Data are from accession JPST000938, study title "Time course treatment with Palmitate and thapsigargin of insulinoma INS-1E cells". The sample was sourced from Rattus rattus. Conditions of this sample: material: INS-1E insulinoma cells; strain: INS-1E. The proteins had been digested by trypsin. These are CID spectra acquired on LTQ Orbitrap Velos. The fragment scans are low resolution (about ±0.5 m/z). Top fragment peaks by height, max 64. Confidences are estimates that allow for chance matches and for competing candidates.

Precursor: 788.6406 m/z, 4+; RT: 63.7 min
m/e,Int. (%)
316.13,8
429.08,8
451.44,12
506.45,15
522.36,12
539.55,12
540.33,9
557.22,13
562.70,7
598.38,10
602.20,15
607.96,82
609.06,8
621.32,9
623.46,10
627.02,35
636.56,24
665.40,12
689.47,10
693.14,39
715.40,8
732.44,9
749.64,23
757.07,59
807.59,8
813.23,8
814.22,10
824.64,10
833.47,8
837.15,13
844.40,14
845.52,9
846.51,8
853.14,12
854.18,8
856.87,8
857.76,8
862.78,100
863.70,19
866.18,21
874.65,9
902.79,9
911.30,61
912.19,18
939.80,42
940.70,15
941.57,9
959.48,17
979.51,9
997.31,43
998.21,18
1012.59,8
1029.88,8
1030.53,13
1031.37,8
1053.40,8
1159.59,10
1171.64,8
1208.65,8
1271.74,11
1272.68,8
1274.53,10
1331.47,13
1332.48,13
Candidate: IGEEQSAEDAEDGPPELLFIHGGHTAK(itraq8)
Reliability: very high
Formula: C130[13C]7H211N36[15N]O48
Precursor mass error: -2.5 ppm
Explained intensity: 68%
Bond coverage: 20 of 26
Protein: Histone-binding protein RBBP7 (Rbbp7, Q71UF4)
Protein positions: 349-375
Measured neutral mass: 3150.533 Da
Residues the ladder does not order: I1-E4, F19-I20, G22-H24
Matched peaks: 429.08 [b4]; 451.44 [y1]; 506.45 [y7^2]; 522.36 [y2]; 557.22 [b5]; 607.96 [y14^3]; 623.46 [y3]; 627.02 [y15^3]; 636.56 [y9^2]; 665.40 [y16^3]; 693.14 [y10^2]; 715.40 [b7]; 749.64 [y11^2]; 813.23 [y20^3]; 814.22 [y12^2]; 837.15 [y21^3]; 844.40 [b8]; 845.52 [b8 isotope]; 862.78 [y13^2]; 866.18 [y22^3]; 874.65 [y6]; 911.30 [y14^2]; 939.80 [y15^2]; 959.48 [b9]; 997.31 [y16^2]; 1012.59 [b10-18]; 1030.53 [b10]; 1031.37 [b10 isotope]; 1159.59 [b11]; 1271.74 [y9]; 1272.68 [y9 isotope]; 1274.53 [b12]; 1331.47 [b13]; 1332.48 [b13 isotope]